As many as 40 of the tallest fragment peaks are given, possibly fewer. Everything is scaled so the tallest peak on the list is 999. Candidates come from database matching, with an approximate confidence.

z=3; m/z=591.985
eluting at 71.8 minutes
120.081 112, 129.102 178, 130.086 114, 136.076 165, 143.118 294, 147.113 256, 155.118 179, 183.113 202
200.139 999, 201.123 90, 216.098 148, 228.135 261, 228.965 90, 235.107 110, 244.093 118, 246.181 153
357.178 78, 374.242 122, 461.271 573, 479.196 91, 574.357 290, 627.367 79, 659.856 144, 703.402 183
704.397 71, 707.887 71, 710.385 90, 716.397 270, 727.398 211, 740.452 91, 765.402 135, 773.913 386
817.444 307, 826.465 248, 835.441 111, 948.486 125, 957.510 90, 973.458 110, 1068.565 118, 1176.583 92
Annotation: 129.102 y1-H2O, 130.086 y1-NH3, 147.113 y1, 183.113 internal-IS-H2O, 200.139 a2, 201.123 internal-IS, 216.098 internal-SGA, 228.135 b2, 244.093 internal-NE, 246.181 y2, 357.178 internal-NEI, 374.242 y4, 461.271 y5, 574.357 y6, 659.856 y12++, 703.402 y7, 707.887 y13-NH3++, 716.397 y13++, 727.398 b6, 765.402 y14-NH3++, 773.913 y14++, 817.444 y8, 826.465 b7, 948.486 y9, 957.510 b8, 1176.583 y11
Rank 1: NLDIK[+14.0157]EVMNEISGAVK (75%) or NLDIKE[+14.0157]VMNEISGAVK (5%) or NLD[+14.0157]IKEVMNEISGAVK (5%)
Neutral mass: 1772.933 Da

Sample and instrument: Sample details: organism: Metallosphaera javensis and Candidatus Micrarchaeota ARM-1; material: whole cells; treatment: co-culture with symbiont ARM-1. The peptides result from digestion with trypsin. Run on Orbitrap Exploris 480, fragmented with HCD.